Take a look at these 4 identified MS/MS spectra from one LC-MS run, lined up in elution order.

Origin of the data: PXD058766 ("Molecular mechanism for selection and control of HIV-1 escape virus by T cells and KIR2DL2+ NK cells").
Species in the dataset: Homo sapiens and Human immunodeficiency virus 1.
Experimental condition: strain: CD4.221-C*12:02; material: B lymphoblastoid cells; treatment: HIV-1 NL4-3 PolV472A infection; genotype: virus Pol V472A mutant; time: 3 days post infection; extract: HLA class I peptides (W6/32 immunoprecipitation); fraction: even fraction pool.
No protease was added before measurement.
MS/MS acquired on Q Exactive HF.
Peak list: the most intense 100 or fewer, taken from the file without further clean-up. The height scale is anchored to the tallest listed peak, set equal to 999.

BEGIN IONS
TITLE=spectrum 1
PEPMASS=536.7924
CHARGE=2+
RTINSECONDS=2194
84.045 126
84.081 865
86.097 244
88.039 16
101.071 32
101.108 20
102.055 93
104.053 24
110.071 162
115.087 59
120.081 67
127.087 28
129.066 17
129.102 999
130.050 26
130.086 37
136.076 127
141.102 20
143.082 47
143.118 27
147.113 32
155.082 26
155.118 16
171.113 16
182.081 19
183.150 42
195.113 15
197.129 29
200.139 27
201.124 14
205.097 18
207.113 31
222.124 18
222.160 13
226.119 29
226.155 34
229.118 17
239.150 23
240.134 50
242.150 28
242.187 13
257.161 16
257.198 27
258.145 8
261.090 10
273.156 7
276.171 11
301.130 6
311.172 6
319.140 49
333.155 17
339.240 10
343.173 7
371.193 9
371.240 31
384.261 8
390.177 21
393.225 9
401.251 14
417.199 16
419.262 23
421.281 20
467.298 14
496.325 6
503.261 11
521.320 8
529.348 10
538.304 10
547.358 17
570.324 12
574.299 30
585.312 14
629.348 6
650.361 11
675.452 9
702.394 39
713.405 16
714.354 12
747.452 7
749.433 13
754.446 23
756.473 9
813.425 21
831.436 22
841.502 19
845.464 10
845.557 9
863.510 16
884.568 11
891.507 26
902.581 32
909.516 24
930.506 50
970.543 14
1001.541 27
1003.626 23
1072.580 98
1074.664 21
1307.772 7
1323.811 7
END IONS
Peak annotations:
ion	m/z
y1 +Y	182.081
y2 +H	319.140
y3 +A	390.177
y4 +I	503.261
y5 +A	574.299
y6 +K	702.394
y7 +E	831.436
y8 +V	930.506
y9 +A	1001.541
b2 +AA	143.082
b3 +V	242.150
b4 +E	371.193
b6 +KA	570.324
b8 +IA	754.446
b9 +H	891.507
y2-H2O	301.130
y7-H2O	813.425
a2	115.087
a9	863.510
precursor	1072.580
KAIA internal	384.261
AIAH internal	393.225
imm. E-H2O	84.045
imm. K-NH3	84.081
imm. L/I	86.097
imm. K	101.108
imm. E	102.055
imm. H	110.071
imm. Y	136.076
Ranking: {"AAVEKAIAHY": 0.99}
Modified residues: none
Molecular formula: C49H77N13O14
Monoisotopic mass: 1071.5713 Da
Share of listed intensity explained: 49%
Backbone bonds with an ion: 9 of 9
Protein: Guanylate-binding protein 2 (GBP2, P32456)

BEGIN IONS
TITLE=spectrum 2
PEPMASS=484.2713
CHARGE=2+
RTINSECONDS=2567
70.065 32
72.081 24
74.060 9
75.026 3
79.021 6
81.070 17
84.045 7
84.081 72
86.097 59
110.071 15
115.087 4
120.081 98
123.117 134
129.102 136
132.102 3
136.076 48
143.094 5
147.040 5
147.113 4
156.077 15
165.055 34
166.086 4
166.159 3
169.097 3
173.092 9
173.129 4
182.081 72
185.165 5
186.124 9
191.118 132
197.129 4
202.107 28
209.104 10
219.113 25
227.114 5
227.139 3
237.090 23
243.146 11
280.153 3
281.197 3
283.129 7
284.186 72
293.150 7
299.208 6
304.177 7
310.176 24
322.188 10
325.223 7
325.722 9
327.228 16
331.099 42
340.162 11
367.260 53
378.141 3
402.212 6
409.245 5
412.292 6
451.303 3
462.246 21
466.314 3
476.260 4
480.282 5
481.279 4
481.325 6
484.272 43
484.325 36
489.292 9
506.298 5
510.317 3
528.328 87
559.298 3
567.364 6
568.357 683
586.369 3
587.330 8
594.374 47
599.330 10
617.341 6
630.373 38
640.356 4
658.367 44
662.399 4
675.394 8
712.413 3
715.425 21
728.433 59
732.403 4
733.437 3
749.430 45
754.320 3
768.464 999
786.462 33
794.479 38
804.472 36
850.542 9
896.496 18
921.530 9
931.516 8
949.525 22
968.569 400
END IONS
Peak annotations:
ion	m/z
y1 +Y	182.081
y2 +K	310.176
y3 +V	409.245
y4 +P	506.298
y5 +R	662.399
y6 +S	749.430
y7 +F	896.496
b2 +AF	219.113
b4 +SR	462.246
b5 +P	559.298
b5++	280.153
b6 +V	658.367
b7 +K	786.462
y2-NH3	293.150
y6-NH3	732.403
b6-H2O	640.356
a2	191.118
a6	630.373
precursor++	484.272
PV internal	197.129
PVK internal	325.223
RPVK internal	481.325
imm. P	70.065
imm. V	72.081
imm. K-NH3	84.081
imm. F	120.081
imm. Y	136.076
Ranking: {"AFSRPVKY": 0.99}
Modified residues: none
Molecular formula: C46H70N12O11
Monoisotopic mass: 966.5287 Da
Share of listed intensity explained: 20%
Backbone bonds with an ion: 7 of 7
Protein: Mitogen-activated protein kinase kinase kinase 3 (MAP3K3, Q99759)

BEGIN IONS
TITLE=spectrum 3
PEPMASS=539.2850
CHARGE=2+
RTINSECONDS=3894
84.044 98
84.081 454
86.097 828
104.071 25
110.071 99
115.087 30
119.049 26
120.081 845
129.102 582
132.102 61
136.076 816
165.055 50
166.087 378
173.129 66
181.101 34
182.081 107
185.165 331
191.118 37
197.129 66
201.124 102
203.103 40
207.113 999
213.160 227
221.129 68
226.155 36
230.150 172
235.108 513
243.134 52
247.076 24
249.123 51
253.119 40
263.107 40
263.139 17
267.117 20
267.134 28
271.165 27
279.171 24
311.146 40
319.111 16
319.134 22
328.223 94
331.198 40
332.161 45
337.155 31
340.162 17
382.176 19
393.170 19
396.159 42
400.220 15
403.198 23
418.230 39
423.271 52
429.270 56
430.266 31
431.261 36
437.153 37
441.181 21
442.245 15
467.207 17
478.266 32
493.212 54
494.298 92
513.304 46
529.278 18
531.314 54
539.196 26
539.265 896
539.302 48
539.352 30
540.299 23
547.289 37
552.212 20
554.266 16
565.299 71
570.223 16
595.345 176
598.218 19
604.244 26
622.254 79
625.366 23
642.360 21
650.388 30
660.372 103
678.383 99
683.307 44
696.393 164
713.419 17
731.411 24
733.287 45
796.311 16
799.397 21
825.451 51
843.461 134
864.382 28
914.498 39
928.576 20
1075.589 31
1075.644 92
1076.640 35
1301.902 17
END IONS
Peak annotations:
ion	m/z
y1 +F	166.087
y2 +L	279.171
y4 +KS	494.298
y5 +T	595.345
y6 +T	696.393
y7 +F	843.461
y8 +A	914.498
b2 +YA	235.108
b3 +F	382.176
b7	799.397
y6-H2O	678.383
y7-H2O	825.451
a2	207.113
SL-CO internal	173.129
SL internal	201.124
TT internal	203.103
FT-CO internal	221.129
TK internal	230.150
FT internal	249.123
TTK internal	331.198
TTKS internal	418.230
TKSL internal	430.266
FTTK internal	478.266
imm. K-NH3	84.081
imm. L/I	86.097
imm. F	120.081
imm. Y	136.076
Ranking: {"YAFTTKSLF": 0.99}
Modified residues: none
Molecular formula: C53H76N10O14
Monoisotopic mass: 1076.5542 Da
Share of listed intensity explained: 57%
Backbone bonds with an ion: 7 of 8
Protein: GTP-binding protein 4 (GTPBP4, Q9BZE4)

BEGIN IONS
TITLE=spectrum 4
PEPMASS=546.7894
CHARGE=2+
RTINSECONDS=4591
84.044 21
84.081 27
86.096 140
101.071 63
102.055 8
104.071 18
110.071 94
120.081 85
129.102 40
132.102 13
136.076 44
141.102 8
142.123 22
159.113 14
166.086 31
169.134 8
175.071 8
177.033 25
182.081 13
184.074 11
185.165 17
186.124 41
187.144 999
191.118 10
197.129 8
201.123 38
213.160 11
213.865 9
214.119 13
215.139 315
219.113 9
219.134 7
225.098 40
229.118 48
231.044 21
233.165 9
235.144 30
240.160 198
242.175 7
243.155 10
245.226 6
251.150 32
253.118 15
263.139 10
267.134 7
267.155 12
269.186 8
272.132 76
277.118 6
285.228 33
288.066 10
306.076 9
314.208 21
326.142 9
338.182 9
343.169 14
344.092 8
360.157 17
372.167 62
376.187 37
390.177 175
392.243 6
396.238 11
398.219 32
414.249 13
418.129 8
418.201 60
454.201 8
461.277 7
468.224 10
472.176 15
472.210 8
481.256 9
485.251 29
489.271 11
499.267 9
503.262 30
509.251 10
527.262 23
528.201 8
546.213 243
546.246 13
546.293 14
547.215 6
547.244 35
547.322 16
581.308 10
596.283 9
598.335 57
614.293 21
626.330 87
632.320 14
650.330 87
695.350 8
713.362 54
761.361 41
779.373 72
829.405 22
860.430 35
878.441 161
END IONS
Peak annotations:
ion	m/z
y1 +F	166.086
y2 +S	253.118
y3 +H	390.177
y4 +L	503.262
y5 +F	650.330
y6 +E	779.373
y7 +V	878.441
b2 +TI	215.139
b3 +V	314.208
y3-H2O	372.167
y4-H2O	485.251
y5-H2O	632.320
y6-H2O	761.361
y7-H2O	860.430
b2-H2O	197.129
a2	187.144
IV-CO internal	185.165
VE-CO internal	201.123
IV internal	213.160
HS internal	225.098
VE internal	229.118
LH internal	251.150
EF internal	277.118
LHS internal	338.182
VEF internal	376.187
FLH internal	398.219
IVEF internal	489.271
EFLH internal	527.262
imm. E-H2O	84.044
imm. L/I	86.096
imm. E	102.055
imm. H	110.071
imm. F	120.081
Ranking: {"TIVEFLHSF": 0.99}
Modified residues: none
Molecular formula: C53H77N11O14
Monoisotopic mass: 1091.5651 Da
Share of listed intensity explained: 62%
Backbone bonds with an ion: 7 of 8
Protein: Bromodomain adjacent to zinc finger domain protein 2A (BAZ2A, Q9UIF9)